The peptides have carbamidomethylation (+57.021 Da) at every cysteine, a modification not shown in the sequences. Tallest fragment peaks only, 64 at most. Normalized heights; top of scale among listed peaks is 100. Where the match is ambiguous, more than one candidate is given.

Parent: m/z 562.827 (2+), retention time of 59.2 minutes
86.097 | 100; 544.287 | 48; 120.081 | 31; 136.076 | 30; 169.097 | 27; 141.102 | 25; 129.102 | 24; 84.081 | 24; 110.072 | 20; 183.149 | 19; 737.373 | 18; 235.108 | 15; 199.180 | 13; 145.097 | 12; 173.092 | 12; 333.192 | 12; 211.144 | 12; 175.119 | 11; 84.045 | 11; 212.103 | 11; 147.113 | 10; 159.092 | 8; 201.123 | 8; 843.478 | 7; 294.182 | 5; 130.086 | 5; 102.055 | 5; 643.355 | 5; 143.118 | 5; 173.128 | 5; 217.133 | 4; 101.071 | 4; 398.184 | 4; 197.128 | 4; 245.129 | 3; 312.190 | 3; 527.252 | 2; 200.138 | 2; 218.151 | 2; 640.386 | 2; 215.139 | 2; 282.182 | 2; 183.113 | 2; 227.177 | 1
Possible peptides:
- APLTVVPNWK [99%]
Modifications: none; Theoretical neutral mass: 1123.6390 Da; Cleavages seen: 6 of 9; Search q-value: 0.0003
Marked peaks: 147.113 (y1) | 333.192 (y2) | 544.287 (y4) | 643.355 (y5) | 843.478 (y7) | 169.097 (b2) | 282.182 (b3) | 129.102 (y1-H2O) | 130.086 (y1-NH3) | 141.102 (a2) | 173.128 (int(TV-CO)) | 183.113 (int(TV-H2O)) | 183.149 (int(PL-CO)) | 197.128 (int(VP)) | 201.123 (int(TV)) | 211.144 (int(PL)) | 212.103 (int(PN)) | 215.139 (int(LT)) | 294.182 (int(PLT-H2O)) | 312.190 (int(PLT)) | 398.184 (int(PNW)) | 84.081 (imm K-NH3) | 86.097 (imm L/I) | 159.092 (imm W)

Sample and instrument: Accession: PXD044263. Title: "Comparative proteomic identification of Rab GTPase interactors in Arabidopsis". The sample was prepared from Arabidopsis thaliana. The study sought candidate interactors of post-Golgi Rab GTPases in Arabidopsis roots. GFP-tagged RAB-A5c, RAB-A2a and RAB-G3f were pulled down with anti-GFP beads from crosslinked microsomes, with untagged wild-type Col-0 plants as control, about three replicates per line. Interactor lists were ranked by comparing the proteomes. Liquid-grown seedling roots treated with NAA; DTSSP crosslinking, microsome solubilisation in CHAPS, anti-GFP magnetic bead co-IP; short SDS-PAGE, in-gel trypsin digestion; C18 nanoLC 60 min gradient, Q Exactive HF, top-12 HCD. Sample details: strain: Col-0; material: roots; treatment: naphthyl acetic acid; dose: 5 µM; time: 3 days after treatment (17 days growth); medium: 0.3x Murashige and Skoog, 1% sucrose, liquid; extract: anti-GFP co-immunoprecipitation of crosslinked microsomes. Proteins were digested with trypsin.